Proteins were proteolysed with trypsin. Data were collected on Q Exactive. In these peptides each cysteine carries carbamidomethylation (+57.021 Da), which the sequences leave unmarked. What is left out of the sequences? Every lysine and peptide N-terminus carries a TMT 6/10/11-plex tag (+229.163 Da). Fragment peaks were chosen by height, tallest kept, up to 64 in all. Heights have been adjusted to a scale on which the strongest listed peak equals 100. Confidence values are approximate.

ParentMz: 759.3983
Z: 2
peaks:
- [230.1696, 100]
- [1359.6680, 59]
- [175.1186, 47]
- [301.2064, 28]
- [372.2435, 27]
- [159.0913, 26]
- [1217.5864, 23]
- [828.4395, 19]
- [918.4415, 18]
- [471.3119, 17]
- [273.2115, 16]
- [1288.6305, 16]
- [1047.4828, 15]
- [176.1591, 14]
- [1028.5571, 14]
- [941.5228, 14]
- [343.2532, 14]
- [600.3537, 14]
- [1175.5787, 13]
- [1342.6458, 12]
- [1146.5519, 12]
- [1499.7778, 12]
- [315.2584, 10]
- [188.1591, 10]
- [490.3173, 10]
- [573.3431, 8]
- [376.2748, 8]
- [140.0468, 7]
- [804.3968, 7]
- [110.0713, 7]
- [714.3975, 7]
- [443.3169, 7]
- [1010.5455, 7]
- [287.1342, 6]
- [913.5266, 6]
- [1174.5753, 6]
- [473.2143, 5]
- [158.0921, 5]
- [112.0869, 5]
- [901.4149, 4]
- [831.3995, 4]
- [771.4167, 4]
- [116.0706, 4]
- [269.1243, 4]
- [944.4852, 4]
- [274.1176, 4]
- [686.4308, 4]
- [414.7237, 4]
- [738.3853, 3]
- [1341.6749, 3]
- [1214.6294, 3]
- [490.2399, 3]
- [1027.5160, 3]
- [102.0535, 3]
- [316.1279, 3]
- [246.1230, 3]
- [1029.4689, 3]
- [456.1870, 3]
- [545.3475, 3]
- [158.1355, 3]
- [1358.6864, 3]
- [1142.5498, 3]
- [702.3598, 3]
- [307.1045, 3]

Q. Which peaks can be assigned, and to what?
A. y1+ +R at 175.1186, y3+ +WE at 490.2399, y7+ at 804.3968, y8+ +N at 918.4415, y9+ +E at 1047.4828, y10+ +V at 1146.5519, y11+ +A at 1217.5864, b1+ +A at 301.2064, b2+ +A at 372.2435, b3+ +V at 471.3119, b4+ +E at 600.3537, b5+ +N at 714.3975, b6+ +G at 771.4167, b7+ +G at 828.4395, b8+ +L at 941.5228, b9+ +S at 1028.5571, b10+ +W at 1214.6294, y1-NH3+ at 158.0921, y2-NH3+ at 287.1342, y3-NH3+ at 473.2143, y8-NH3+ at 901.4149, y9-H2O+ at 1029.4689, b9-H2O+ at 1010.5455, a1+ at 273.2115, a3+ at 443.3169, a8+ at 913.5266, internal SW-CO at 246.1230, internal SW at 274.1176, internal WE at 316.1279, Imm-E at 102.0535, Imm-R-NH3 at 112.0869, Imm-W at 159.0913, tag ion at 230.1696

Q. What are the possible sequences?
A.
1) AAVENGGLSWER (99%)

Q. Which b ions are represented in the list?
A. b1, b2, b3, b4, b5, b6, b7, b8, b9 and b10.